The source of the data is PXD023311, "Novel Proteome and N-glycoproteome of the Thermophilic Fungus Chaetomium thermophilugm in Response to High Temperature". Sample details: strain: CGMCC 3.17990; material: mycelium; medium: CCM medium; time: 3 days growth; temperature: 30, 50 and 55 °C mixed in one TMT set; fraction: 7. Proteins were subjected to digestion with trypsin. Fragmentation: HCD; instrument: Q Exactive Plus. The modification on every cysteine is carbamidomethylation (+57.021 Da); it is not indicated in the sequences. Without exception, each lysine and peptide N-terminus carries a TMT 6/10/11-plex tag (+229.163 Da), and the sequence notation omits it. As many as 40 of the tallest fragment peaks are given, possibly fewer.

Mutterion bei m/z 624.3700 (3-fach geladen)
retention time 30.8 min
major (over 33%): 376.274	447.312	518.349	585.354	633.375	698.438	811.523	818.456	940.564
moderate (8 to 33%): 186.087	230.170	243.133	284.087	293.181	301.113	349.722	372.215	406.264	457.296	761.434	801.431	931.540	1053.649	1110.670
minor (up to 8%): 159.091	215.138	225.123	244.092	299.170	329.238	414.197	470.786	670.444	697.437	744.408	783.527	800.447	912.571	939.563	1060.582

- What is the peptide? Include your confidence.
  VQQLIELGQDAAK - confident, 99%

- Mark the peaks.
  376.274 [y(1)] | 447.312 [y(2)] | 518.349 [y(3)] | 633.375 [y(4)] | 761.434 [y(5)] | 818.456 [y(6)] | 931.540 [y(7)] | 1060.582 [y(8)] | 329.238 [b(1)] | 457.296 [b(2)] | 585.354 [b(3)] | 698.438 [b(4)] | 811.523 [b(5)] | 940.564 [b(6)] | 1053.649 [b(7)] | 1110.670 [b(8)] | 744.408 [y(5)-NH3] | 372.215 [y(5)-H2O++] | 800.447 [y(6)-H2O] | 801.431 [y(6)-NH3] | 670.444 [a(4)] | 783.527 [a(5)] | 912.571 [a(6)] | 186.087 [internal GQ] | 215.138 [internal IE-CO] | 225.123 [internal IE-H2O] | 243.133 [internal IE] | 244.092 [internal QD] | 299.170 [internal LGQ] | 301.113 [internal GQD] | 414.197 [internal LGQD] | 230.170 [cleaved tag]

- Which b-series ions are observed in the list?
  b1, b2, b3, b4, b5, b6, b7 and b8.

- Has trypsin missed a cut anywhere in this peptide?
  No missed cleavages.

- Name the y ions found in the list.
  y1, y2, y3, y4, y5, y6, y7 and y8.

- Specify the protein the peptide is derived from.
  2-methylcitrate dehydratase-like protein (CTHT_0013170, G0S1D1, Chaetomium thermophilum), residues 532 to 544.